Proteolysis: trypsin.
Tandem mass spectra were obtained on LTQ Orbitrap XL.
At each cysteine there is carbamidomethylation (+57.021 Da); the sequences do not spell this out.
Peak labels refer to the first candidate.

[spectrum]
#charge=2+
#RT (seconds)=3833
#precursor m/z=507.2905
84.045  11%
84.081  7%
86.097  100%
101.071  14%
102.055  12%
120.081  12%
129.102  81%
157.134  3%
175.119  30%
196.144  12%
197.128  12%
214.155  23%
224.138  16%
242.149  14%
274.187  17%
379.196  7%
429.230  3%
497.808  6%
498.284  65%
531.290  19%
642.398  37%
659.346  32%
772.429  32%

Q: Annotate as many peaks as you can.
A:
175.119: y1
274.187: y2
531.290: y4
659.346: y5
772.429: y6
242.149: b2
224.138: b2-H2O
101.071: a1
214.155: a2
498.284: precursor-H2O 2+
84.045: imm(E-H2O)
86.097: imm(L/I)
102.055: imm(E)

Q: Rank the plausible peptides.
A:
1) QLIQQEVR: 0.99

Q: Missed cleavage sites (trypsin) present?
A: Count: 0.

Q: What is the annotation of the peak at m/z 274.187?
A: Peak m/z 274.187 -> y2: the last 2 residues (VR), charge 1+.

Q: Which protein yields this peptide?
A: Bifunctional glutamine synthetase adenylyltransferase/adenylyl-removing enzyme (glnE, Q88QZ4), residues 318 to 325.

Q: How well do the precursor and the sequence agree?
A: Compared with the calculated m/z (507.2905), the error amounts to -0.1 ppm.